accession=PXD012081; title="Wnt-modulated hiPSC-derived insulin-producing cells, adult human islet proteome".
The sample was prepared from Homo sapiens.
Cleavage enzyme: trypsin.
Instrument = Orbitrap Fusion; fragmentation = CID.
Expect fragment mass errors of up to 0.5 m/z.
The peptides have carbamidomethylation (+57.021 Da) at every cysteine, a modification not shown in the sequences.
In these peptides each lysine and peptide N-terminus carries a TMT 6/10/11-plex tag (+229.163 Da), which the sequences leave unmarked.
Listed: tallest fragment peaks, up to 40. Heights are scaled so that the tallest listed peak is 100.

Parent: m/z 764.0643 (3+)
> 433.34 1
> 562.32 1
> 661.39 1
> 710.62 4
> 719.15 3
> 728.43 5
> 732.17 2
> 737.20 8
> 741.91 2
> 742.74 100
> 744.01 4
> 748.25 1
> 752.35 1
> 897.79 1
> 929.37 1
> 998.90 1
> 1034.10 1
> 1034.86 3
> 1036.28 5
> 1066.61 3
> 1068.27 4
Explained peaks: y8^2+ (728.43)
ID: M(ox)NNTENCYKVEGK, high, 90%
Chemical formula: C88[13C]12H163N22[15N]3O31S2; Precursor error: +0.4 ppm; Share of listed intensity explained: 3%; Bonds covered: 1 of 12; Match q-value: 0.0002; From protein: Gamma-tubulin complex component 3 (TUBGCP3, Q96CW5); Residues: 268-280; Neutral mass: 2289.171 Da; Residues whose order the peaks leave open: M1-E5, N6-K13